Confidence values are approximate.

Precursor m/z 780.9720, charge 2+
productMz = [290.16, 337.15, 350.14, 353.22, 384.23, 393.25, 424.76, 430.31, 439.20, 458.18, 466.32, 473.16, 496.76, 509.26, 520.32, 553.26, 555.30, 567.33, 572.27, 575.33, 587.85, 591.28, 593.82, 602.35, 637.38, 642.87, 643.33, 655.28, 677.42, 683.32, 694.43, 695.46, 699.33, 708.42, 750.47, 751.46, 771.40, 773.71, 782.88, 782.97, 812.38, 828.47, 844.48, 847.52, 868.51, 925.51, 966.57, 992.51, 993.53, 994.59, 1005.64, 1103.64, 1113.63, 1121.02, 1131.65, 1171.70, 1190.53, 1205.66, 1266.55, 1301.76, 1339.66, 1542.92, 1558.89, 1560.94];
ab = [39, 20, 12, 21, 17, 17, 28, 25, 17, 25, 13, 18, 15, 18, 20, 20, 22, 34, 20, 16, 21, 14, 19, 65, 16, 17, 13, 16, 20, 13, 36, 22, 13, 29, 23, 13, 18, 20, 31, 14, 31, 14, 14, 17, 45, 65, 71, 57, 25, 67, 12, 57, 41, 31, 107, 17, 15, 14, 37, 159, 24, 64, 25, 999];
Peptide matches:
  QVRPIVGPFHAVLK: 99%
Precursor mass error: -0.4 ppm
Backbone bonds with an ion: 7 of 13
Peaks accounted for: 384.23 b3+, 430.31 y4+, 642.87 b12-NH3++, 708.42 y13-NH3++, 750.47 b7+, 847.52 b8+, 868.51 y8+, 994.59 b9+, 1113.63 b10-H2O+, 1131.65 b10+, 1301.76 b12+, 1560.94 precursor+

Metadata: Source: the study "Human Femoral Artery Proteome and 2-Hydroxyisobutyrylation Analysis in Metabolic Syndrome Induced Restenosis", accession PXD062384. The sample derives from Homo sapiens. The digestion used trypsin. The mass spectrometer used for acquisition was timsTOF Pro. Processing: isotope clusters collapsed and converted to charge 1; other peaks left as measured.